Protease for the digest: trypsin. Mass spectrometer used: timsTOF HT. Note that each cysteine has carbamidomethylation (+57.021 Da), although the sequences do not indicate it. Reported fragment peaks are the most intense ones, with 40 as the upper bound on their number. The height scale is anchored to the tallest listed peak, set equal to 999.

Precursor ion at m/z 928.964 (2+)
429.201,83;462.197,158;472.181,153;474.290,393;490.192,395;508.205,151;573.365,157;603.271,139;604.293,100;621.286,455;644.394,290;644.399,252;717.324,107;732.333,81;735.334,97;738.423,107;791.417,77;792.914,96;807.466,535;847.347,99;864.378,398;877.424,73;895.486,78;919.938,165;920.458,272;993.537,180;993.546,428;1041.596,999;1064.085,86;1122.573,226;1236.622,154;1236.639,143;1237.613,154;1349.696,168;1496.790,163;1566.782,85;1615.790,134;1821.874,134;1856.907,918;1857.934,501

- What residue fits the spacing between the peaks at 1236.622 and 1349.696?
  The separation is 113.074, consistent with leucine or isoleucine (L/I) at residue mass 113.084.

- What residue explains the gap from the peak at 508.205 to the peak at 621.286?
  A gap of 113.081 fits leucine or isoleucine (L/I), residue mass 113.084.

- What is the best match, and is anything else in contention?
  N(deam)GTSFLNEWYAVDLVK
How sure: very high

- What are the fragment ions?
  y4 = 474.29, b5-H2O = 490.19, b5 = 508.21, y5 = 573.37, b6-H2O = 603.27, b6 = 621.29, y6 = 644.40, b7-H2O = 717.32, b7 = 735.33, y7 = 807.47, b8-NH3 = 847.35, b8 = 864.38, precursor-H2O²⁺ = 919.94, precursor-NH3²⁺ = 920.46, y8 = 993.54, y9 = 1122.57, y10 = 1236.62, y11 = 1349.70, y12 = 1496.79, y13-NH3 = 1566.78, precursor = 1856.91

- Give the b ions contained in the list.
  b5, b6, b7 and b8.

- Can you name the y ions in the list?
  y4, y5, y6, y7, y8, y9, y10, y11 and y12.

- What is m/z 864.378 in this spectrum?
  The annotation at m/z 864.378 is b8, which stands for the first 8 residues (NGTSFLNE), charge 1+.